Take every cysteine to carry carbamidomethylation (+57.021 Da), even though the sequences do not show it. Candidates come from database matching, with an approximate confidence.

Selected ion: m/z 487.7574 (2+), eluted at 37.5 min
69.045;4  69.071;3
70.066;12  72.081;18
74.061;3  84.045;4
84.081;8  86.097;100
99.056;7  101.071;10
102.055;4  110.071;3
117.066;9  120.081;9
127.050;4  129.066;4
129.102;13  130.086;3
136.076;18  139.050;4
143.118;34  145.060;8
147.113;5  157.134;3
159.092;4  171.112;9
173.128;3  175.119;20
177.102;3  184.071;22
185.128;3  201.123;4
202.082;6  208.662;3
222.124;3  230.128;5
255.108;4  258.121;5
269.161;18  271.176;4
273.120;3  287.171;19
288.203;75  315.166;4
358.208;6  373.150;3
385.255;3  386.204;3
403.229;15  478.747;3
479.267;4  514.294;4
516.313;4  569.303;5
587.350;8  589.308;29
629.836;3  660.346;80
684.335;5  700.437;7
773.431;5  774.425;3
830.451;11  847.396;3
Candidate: GSGIAWDLR
Match confidence: confident, 99%
PTMs: none
Chemical formula: C43H67N13O13
Monoisotopic mass: 973.4981 Da
Precursor mass error: +2.2 ppm
Matched intensity: 67%
Backbone bonds with an ion: 7 of 8
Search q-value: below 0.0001
Precursor neutral mass: 973.500 Da
Ions assigned: Imm-L/I (86.097), y5 (660.346), y2 (288.203), GI-CO internal (143.118), y4 (589.308), b3-H2O (184.071), y1 (175.119), a4 (287.171), y3 (403.229), y7 (830.451), a2 (117.066), GI internal (171.112), b2 (145.060), a5 (358.208), b3 (202.082), y6 (773.431), b2-H2O (127.050), y2-NH3 (271.176), Imm-W (159.092), b4 (315.166), AWD internal (373.150), IA internal (185.128), b5 (386.204), IA-CO internal (157.134), prec-H2O^2+ (478.747)

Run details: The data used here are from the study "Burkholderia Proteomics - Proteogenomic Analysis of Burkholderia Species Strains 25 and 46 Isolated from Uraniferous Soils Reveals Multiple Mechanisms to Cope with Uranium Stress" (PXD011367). Sample source (organism): Burkholderia sp. H5.7(2011). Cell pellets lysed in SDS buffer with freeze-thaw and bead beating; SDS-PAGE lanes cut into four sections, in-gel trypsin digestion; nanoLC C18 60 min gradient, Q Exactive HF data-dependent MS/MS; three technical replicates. Sample conditions: strain: SRS-46; genome: SAMN08567954; material: cells; treatment: uranyl nitrate; dose: 1000 µM uranium; time: 1 day; medium: 4 M medium with 0.04% yeast extract. enzyme=trypsin.